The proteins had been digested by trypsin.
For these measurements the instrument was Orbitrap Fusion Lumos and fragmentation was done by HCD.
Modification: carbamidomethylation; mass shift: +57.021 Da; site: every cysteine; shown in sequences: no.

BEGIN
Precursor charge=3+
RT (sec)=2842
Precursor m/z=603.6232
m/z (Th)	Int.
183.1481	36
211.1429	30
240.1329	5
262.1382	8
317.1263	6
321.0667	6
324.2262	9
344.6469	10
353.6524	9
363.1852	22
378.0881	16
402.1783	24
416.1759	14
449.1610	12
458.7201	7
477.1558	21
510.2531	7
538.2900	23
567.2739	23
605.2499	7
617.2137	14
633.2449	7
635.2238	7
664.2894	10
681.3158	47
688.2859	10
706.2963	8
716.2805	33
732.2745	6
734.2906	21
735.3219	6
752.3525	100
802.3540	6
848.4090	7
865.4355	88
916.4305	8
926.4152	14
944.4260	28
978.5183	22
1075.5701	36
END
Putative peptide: EKCCGVPLIANGFTDK, 99%
Formula: C77H125N21O25S2
Calculated monoisotopic mass: 1807.8597 Da
Error: -6.6 ppm
Explained intensity: 89%
Bond coverage: 10 of 15
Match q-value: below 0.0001
Order taken from the database: E1-G5, D15-K16
Ion assignments: 262.1382 is y2 +DK | 363.1852 is y3 +T | 510.2531 is y4 +F | 567.2739 is y5 +G | 681.3158 is y6 +N | 752.3525 is y7 +A | 865.4355 is y8 +I | 978.5183 is y9 +L | 1075.5701 is y10 +P | 538.2900 is y10++ | 635.2238 is b5 | 734.2906 is b6 +V | 416.1759 is b7++ +P | 944.4260 is b8 +L | 664.2894 is y6-NH3 | 735.3219 is y7-NH3 | 848.4090 is y8-NH3 | 240.1329 is b2-H2O | 617.2137 is b5-H2O | 716.2805 is b6-H2O | 926.4152 is b8-H2O | 706.2963 is a6 | 916.4305 is a8 | 183.1481 is PL-CO internal | 211.1429 is PL internal | 317.1263 is CGV internal | 321.0667 is CC internal | 324.2262 is PLI internal | 378.0881 is CCG internal | 449.1610 is KCC internal | 477.1558 is CCGV internal